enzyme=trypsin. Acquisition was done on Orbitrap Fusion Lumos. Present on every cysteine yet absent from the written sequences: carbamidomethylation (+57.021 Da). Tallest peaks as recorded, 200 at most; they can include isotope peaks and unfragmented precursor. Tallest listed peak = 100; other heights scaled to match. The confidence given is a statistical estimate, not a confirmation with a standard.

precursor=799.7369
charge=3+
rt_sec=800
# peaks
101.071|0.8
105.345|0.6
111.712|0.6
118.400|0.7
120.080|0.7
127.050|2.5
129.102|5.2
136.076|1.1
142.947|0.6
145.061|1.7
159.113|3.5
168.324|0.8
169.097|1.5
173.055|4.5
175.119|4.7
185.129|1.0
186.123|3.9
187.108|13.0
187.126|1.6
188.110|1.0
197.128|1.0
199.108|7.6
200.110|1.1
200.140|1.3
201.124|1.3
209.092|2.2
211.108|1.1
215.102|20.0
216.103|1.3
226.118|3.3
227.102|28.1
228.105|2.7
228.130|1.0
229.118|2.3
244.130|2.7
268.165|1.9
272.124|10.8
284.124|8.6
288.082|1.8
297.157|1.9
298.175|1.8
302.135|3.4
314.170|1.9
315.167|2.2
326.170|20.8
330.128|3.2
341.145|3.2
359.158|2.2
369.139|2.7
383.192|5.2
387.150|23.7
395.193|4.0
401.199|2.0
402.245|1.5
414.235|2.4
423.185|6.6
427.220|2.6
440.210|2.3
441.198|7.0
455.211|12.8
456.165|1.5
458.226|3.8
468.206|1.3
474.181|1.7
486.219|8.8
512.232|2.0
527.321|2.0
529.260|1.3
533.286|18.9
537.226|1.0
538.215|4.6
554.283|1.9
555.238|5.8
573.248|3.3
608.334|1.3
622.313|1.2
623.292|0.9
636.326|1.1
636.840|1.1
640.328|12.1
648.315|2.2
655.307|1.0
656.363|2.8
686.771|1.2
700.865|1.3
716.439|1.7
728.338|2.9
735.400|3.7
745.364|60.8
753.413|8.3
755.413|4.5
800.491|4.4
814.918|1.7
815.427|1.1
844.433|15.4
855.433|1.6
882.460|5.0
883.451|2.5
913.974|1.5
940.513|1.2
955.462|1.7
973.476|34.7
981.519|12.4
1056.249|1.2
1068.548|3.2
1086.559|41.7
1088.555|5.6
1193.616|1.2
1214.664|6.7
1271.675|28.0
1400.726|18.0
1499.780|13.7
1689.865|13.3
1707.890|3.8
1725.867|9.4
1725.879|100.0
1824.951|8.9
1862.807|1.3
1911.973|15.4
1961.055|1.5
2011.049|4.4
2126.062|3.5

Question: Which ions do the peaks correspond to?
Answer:
y1	175.12
y3	402.25
y4	533.29
y5	648.32
y6	745.36
y7	844.43
y8	973.48
y9	1086.56
y10	1214.66
y11	1271.68
y12	1400.73
y12 2+	700.87
y13	1499.78
y14 2+	814.92
y15	1725.88
y16	1824.95
y17	1911.97
y18	2011.05
y19	2126.06
b2	173.06
b3	272.12
b4	387.15
b5	486.22
b6	573.25
y6-NH3	728.34
y8-H2O	955.46
y9-H2O	1068.55
b4-H2O	369.14
b5-H2O	468.21
b6-H2O	555.24
a2	145.06
a3	244.13
a4	359.16
a5	458.23
VS-CO internal	159.11
VS-H2O internal	169.10
GK internal	186.12
VS internal	187.11
VP internal	197.13
PE-CO internal	199.11
EV-CO internal	201.12
PE-H2O internal	209.09
EV-H2O internal	211.11
DV internal	215.10
PE internal	227.10
EV internal	229.12
DVS-H2O internal	284.12
EGK-H2O internal	297.16
DVS internal	302.14
VDV internal	314.17
EGK internal	315.17
VPE internal	326.17
DVD internal	330.13
VDVS internal	401.20
VEGK internal	414.24
EVPD internal	441.20
PEVE internal	455.21
PEVEG internal	512.23
PEVEGK internal	640.33
VS internal isotope	188.11
PE-CO internal isotope	200.11
PE internal isotope	228.11

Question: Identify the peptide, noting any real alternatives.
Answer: GDVDVSVPEVEGKLEVPDMNIR
Match probability: 99%

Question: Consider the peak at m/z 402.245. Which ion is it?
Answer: Assignment for m/z 402.245: y3, i.e. the last 3 residues (NIR), charge 1+.